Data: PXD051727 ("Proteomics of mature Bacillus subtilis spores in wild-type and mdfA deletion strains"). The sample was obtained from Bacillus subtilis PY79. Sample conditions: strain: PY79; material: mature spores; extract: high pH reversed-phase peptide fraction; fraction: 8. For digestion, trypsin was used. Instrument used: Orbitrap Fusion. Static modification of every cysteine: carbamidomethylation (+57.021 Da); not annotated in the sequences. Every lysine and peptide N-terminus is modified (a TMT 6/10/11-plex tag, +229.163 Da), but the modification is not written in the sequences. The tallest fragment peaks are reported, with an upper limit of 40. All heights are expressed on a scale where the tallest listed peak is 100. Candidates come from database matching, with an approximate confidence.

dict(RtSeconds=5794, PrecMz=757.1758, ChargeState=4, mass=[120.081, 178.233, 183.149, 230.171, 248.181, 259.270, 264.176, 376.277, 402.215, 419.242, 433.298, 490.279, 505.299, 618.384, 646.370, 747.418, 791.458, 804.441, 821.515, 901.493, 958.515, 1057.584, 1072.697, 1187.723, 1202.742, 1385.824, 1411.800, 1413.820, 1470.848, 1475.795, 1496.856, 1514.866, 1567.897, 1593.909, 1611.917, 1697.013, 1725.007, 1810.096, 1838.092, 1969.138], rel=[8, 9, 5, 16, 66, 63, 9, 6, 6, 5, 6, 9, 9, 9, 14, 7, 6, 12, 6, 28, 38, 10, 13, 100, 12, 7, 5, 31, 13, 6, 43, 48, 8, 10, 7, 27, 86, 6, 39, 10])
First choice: FQLPKDPETPIIMVGPGTGVAPFR
Reliability: very strong
Mods: only the fixed ones; Molecular formula: C135[13C]8H227N31[15N]2O36S; Monoisotopic mass: 3024.6876 Da; Precursor mass error: -4.5 ppm; Bonds covered: 17 of 23; Source protein: Bifunctional cytochrome P450/NADPH--P450 reductase 1 (cypD, O08394); Protein positions: 901-924; Organism: Bacillus subtilis; Precursor neutral mass: 3024.674 Da
Fragment assignments:
1187.723 b6
1725.007 b11
1514.866 b9
1496.856 b9-H2O
1838.092 b12
958.515 y10
1413.820 b8
901.493 y9
1697.013 a11
230.171 cleaved tag
646.370 y6
1072.697 b5
804.441 y8
1057.584 y11
1969.138 b13
1593.909 b10-H2O
490.279 y4
505.299 b2
618.384 b3
120.081 immonium F
1611.917 b10
1385.824 a8
747.418 y7
402.215 y3-NH3
1810.096 a12
419.242 y3